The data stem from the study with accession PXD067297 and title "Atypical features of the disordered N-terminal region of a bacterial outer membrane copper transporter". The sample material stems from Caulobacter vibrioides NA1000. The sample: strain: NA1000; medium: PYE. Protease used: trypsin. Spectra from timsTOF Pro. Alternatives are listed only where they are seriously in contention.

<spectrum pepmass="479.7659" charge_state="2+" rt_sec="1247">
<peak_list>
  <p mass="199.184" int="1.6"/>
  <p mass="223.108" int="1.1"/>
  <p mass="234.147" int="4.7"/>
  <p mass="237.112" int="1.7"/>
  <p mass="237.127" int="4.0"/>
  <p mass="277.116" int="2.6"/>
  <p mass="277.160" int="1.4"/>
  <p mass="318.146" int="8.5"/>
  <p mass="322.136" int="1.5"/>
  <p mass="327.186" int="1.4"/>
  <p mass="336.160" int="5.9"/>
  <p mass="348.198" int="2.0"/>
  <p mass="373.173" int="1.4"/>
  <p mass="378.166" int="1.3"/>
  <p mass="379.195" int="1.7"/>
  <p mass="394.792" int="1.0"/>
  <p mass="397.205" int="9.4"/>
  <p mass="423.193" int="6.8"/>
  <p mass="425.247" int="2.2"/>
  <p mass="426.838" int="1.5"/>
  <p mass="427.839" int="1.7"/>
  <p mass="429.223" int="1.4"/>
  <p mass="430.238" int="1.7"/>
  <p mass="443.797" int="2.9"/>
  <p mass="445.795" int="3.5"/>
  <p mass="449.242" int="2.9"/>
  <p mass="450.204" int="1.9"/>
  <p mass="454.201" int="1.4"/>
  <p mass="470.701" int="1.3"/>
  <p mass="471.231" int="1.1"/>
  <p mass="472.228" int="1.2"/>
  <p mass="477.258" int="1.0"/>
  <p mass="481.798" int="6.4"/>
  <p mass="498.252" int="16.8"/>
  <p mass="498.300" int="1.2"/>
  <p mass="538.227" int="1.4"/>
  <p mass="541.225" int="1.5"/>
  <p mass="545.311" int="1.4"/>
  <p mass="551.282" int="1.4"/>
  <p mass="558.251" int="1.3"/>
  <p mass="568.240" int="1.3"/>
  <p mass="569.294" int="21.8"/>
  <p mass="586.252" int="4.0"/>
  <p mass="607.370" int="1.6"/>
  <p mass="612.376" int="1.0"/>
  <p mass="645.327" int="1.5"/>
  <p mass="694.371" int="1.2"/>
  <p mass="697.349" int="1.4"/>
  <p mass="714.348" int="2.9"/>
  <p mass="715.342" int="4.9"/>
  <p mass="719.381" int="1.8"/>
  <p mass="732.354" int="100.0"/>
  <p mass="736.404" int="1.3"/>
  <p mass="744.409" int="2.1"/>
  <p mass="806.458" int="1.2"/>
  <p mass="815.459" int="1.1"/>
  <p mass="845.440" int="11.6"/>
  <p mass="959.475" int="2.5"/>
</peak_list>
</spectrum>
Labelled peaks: 199.18 is a2, 234.15 is y2, 379.20 is y3-H2O, 397.21 is y3, 449.24 is int(IYAT), 498.25 is y4, 551.28 is y5-H2O, 569.29 is y5, 714.35 is y6-H2O, 715.34 is y6-NH3, 732.35 is y6, 845.44 is y7
Best hit: LIYATYSK
Estimated probability: 0.99
Close rivals: n/a
Theoretical neutral mass: 957.5171 Da | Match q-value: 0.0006 | Protein: TonB-dependent receptor (CCNA_03227, A0A0H3CB54) | Organism: Caulobacter vibrioides | Observed mass: 957.517 Da | Residues the ladder does not order: S7-K8